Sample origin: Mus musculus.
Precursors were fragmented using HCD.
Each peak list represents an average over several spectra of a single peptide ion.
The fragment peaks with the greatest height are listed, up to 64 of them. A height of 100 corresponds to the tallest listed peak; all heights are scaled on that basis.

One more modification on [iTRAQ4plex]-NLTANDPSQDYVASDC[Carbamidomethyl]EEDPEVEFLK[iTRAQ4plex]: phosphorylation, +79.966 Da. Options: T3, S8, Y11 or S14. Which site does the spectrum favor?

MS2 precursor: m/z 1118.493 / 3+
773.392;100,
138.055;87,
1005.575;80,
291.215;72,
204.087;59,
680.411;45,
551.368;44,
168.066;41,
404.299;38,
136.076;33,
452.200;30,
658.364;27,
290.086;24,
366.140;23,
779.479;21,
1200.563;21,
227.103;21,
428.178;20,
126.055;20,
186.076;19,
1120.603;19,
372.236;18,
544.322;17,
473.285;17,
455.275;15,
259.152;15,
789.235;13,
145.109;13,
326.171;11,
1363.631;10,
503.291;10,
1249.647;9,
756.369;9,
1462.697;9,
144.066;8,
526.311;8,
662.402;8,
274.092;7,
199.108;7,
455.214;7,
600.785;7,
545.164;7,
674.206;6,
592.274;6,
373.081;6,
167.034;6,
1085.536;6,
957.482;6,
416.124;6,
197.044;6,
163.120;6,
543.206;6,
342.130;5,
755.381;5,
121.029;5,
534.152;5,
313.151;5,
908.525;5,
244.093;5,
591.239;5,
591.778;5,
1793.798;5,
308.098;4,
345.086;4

Compatible with b11 at 1363.631 and b12 at 1462.697: S14. Not compatible: Y11. Evidence: b10 at 1200.563, b11 at 1363.631 and b12 at 1462.697. Fits S14. Does not fit S8. The site that agrees with b5 at 658.364, b6 at 773.392 and b10 at 1200.563 is S14 and not T3. The residue carrying it is S14: [iTRAQ4plex]-NLTANDPSQDYVAS[Phospho]DC[Carbamidomethyl]EEDPEVEFLK[iTRAQ4plex].

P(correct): 99%
Assignments:
mz,ion
136.076,imm Y
145.109,whole tag
199.108,int. PE-CO
227.103,int. PE
244.093,int. QD
259.152,b1
290.086,int. C[Carbamidomethyl]E
291.215,y1
313.151,int. PSQ
326.171,int. PEV
342.130,int. EDP
372.236,b2
404.299,y2
428.178,int. DPSQ
455.214,int. PEVE
455.275,b3-H2O
473.285,b3
503.291,y7++
526.311,b4-H2O
534.152,int. DC[Carbamidomethyl]EE
544.322,b4
551.368,y3
591.239,int. PSQDY
658.364,b5
662.402,y4-H2O
680.411,y4
755.381,b6-H2O
756.369,b6-NH3
773.392,b6
779.479,y5
908.525,y6
957.482,b8
1005.575,y7
1085.536,b9
1120.603,y8
1200.563,b10
1249.647,y9
1363.631,b11
1462.697,b12
1793.798,y14-H3PO4